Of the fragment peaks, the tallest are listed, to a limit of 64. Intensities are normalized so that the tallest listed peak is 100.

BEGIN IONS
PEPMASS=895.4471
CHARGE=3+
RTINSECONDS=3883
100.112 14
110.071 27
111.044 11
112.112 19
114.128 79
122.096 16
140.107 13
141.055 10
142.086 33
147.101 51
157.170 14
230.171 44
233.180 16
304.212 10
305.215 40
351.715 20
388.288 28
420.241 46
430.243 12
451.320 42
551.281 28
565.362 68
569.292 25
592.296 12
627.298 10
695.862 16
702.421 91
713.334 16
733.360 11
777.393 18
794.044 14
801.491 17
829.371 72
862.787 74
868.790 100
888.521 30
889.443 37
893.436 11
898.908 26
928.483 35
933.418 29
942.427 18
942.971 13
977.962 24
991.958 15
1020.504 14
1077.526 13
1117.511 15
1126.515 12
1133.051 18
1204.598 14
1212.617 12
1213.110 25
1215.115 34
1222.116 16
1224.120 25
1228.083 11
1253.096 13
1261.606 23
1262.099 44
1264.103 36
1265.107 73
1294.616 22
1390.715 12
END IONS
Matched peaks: y1 +K(tmtpro) (451.32), y2 +N (565.36), y3 +H (702.42), y3^2 (351.72), y4 +V (801.49), y5 +S (888.52), y7 +YY(ph) (1294.62), y9^2 +K(tmtpro)E (928.48), y12^2 +MYD (1133.05), b1 +(tmtpro)-D (420.24), b2 +M (551.28), b4 +YD (829.37), b6 +K(tmtpro)E (1390.72), b6^2 (695.86), b7^2 +Y (777.39), b8^2 +Y(ph) (898.91), b9^2 +S (942.43), b10^2 +V (991.96), b12^2 +HN (1117.51), b9-H2O^2 (933.42), precursor-H3PO4^3 (862.79), precursor-H2O^3 (889.44), H immonium (110.07), whole tag (305.22)
Best hit: (tmtpro)-DMYDK(tmtpro)EYY(ph)SVHNK(tmtpro) (confidence 0.85); or (tmtpro)-DMYDK(tmtpro)EY(ph)YSVHNK(tmtpro) (confidence 0.10)
Modifications: a TMTpro tag on the N-terminus, a TMTpro tag on K5, phosphorylation on Y8 and a TMTpro tag on K13
Molecular formula: C99[13C]21H182N21[15N]6O37PS
Theoretical neutral mass: 2683.3175 Da
Error: +0.7 ppm
Explained intensity: 46%
Bond coverage: 10 of 12
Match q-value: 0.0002
Measured neutral mass: 2683.319 Da

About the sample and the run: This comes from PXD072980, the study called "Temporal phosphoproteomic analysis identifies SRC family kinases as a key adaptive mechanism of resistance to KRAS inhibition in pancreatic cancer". Organism of origin: Homo sapiens. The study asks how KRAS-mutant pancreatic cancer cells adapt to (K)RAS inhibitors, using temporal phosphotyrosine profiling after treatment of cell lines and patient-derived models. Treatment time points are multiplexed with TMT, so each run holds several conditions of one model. Experimental condition: strain: Panc 04.03; material: pancreatic cancer cells. The protease used was trypsin. Tandem mass spectra were obtained on Orbitrap Exploris 480 by means of HCD fragmentation.